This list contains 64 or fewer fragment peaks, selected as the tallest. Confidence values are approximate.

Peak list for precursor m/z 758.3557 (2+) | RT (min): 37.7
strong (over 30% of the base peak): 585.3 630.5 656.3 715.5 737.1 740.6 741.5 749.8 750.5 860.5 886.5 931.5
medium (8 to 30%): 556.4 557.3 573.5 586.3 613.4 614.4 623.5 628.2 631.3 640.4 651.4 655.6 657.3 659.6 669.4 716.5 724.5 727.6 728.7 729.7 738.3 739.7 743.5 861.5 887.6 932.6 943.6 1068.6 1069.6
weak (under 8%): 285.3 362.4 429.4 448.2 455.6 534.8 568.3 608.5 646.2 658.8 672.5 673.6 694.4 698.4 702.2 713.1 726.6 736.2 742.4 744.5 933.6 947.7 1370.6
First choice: [Carbamidomethyl]-GGEFHAVMGPNGTGK
Assignment confidence: 60%
Observed mass: 1514.697 Da
Peak labels: p-H2O++ (749.8), b6+ (656.3), y10+ (931.5), y7+ (630.5), y9+ (860.5), b8+ (886.5), b5+ (585.3), b6+ isotope (657.3), y7+ isotope (631.3), y11+ (1068.6), a5+ (557.3), y9+ isotope (861.5), b8+ isotope (887.6), y10+ isotope (932.6), y6+ (573.5), b9+ (943.6), y6-NH3+ (556.4), b5+ isotope (586.3), y7-NH3+ (613.4), y12++ (608.5), y4+ (362.4), y11++ (534.8), b5-NH3+ (568.3), b4+ (448.2)

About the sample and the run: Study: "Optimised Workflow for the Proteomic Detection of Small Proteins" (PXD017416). Sampled organism(s): Bacillus subtilis subsp. subtilis str. 168. Conditions of this sample: strain: 168 trp+; material: cells; extract: Lys-C digest; method: LTQ Orbitrap Elite, CID. Fragmentation method: CID. MS2 resolution: low (0.5 m/z tolerance).